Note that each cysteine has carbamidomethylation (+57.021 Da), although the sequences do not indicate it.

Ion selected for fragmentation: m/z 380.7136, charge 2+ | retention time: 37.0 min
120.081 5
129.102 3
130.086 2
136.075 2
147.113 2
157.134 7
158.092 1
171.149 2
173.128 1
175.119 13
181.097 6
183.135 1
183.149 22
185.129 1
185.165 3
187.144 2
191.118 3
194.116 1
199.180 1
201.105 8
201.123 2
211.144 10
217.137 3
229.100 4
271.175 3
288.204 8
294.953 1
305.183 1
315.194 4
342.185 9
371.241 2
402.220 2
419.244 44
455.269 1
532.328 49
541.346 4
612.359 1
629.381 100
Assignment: MPIMLR - confident
Monoisotopic mass: 759.4135 Da
Mass error: -1.2 ppm
From protein: DNA-directed RNA polymerase III subunit RPC2 (POLR3B, Q9NW08)
Protein positions: 136-141
Organism: Homo sapiens
Explained peaks: 158.092: y1-NH3 | 175.119: y1 | 183.149: internal PI-CO | 201.105: a2 | 211.144: internal PI | 229.100: b2 | 271.175: y2-NH3 | 288.204: y2 | 315.194: y5++ | 342.185: b3 | 402.220: y3-NH3 | 419.244: y3 | 455.269: internal PIML | 532.328: y4 | 612.359: y5-NH3 | 629.381: y5

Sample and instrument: The sample material stems from Homo sapiens. For digestion, trypsin was used. Peptides were fragmented with HCD.